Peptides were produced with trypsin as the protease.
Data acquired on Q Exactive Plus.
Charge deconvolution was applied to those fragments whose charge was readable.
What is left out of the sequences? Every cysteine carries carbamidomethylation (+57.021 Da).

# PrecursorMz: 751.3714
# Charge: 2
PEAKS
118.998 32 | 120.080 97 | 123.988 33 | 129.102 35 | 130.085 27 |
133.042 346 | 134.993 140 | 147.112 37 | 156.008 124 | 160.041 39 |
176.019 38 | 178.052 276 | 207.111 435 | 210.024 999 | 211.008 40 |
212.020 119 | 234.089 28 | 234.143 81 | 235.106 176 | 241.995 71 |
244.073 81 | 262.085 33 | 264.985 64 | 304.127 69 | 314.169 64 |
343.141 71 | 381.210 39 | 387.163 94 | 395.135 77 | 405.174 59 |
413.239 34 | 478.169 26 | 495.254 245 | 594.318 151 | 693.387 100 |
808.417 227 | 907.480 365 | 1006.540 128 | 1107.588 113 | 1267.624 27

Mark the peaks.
[(147.112, "y1 +K"), (234.143, "y2 +S"), (381.210, "y3 +F"), (495.254, "y4 +N"), (594.318, "y5 +V"), (693.387, "y6 +V"), (808.417, "y7 +D"), (907.480, "y8 +V"), (1006.540, "y9 +V"), (1107.588, "y10 +T"), (1267.624, "y11 +C"), (235.106, "b2 +SF"), (395.135, "b3 +C"), (129.102, "y1-H2O"), (130.085, "y1-NH3"), (478.169, "b4-H2O"), (207.111, "a2"), (234.089, "int. CT-CO"), (244.073, "int. CT-H2O"), (262.085, "int. CT"), (314.169, "int. VVD"), (413.239, "int. VVDV"), (120.080, "imm. F"), (133.042, "imm. C(cam)")]

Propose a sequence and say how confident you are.
SFCTVVDVVNFSK [0.99]

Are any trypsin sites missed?
The peptide contains none.

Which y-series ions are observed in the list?
y1, y2, y3, y4, y5, y6, y7, y8, y9, y10 and y11.